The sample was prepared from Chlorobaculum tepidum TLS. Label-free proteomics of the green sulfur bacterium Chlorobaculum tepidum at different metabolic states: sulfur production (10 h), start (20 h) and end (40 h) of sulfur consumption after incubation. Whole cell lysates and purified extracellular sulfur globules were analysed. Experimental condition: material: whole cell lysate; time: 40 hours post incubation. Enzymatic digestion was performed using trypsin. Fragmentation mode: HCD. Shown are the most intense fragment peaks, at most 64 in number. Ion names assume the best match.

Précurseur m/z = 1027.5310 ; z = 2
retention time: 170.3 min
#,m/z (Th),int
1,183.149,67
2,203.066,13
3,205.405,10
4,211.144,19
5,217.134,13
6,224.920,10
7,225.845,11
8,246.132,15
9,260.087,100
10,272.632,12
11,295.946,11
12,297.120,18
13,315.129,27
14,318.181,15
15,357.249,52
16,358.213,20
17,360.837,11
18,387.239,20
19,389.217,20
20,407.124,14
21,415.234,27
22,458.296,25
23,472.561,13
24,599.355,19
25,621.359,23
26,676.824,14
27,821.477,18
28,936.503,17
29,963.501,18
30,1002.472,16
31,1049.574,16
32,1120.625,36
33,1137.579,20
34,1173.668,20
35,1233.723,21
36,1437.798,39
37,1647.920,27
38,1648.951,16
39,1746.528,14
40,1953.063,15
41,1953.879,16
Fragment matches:
mz,ion
357.249,y3 +PIK
458.296,y4 +T
621.359,y5 +Y
821.477,y7 +SI
936.503,y8 +D
1120.625,y10 +AI
1437.798,y13 +GFI
1647.920,y15 +PI
203.066,b2 +SD
260.087,b3 +G
407.124,b4 +M[+15.9949]
183.149,int(PI-CO)
211.144,int(PI)
318.181,int(IGF)
389.217,int(GFIA)
415.234,int(PIGF)
599.355,int(PIGFIA)
Suggested sequence: SDGM[+15.9949]PIGFIAIDSIYTPIK, 0.99
PTMs: oxidation on M4; Error: +1.6 ppm; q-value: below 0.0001; Source protein: DNA-directed RNA polymerase subunit alpha (rpoA, Q8KAJ8); Position in protein: 159-177; Species: Chlorobaculum tepidum